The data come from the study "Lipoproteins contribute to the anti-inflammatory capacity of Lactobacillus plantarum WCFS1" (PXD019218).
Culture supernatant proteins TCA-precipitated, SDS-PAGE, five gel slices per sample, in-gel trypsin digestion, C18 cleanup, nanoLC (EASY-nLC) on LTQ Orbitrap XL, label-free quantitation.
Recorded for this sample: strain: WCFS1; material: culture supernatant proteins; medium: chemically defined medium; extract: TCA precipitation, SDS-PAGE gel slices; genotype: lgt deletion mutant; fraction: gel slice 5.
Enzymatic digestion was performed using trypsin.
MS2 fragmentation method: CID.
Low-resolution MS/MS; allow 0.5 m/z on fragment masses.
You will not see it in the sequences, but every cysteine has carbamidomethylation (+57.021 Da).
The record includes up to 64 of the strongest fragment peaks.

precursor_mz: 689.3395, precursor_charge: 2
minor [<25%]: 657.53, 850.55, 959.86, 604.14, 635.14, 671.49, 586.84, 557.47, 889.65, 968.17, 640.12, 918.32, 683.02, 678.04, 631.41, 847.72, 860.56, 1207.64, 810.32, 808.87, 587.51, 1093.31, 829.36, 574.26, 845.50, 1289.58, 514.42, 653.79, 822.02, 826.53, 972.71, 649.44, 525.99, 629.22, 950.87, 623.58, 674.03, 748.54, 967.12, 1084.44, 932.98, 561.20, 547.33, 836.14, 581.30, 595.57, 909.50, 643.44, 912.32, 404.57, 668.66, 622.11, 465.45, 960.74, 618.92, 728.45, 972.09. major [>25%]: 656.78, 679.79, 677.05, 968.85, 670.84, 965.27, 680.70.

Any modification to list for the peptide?
No, nothing to report.

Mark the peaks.
965.27: y8, 850.55: y7, 640.12: y11^2, 918.32: b8, 1207.64: y10, 1093.31: y9, 574.26: y5, 1084.44: b10-18, 547.33: y9^2

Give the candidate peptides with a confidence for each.
VANQDFENAIEK, probability 99%

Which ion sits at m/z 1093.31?
m/z 1093.31 is assigned as y9, that is, the last 9 residues (QDFENAIEK), charge 1+.

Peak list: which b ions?
b8.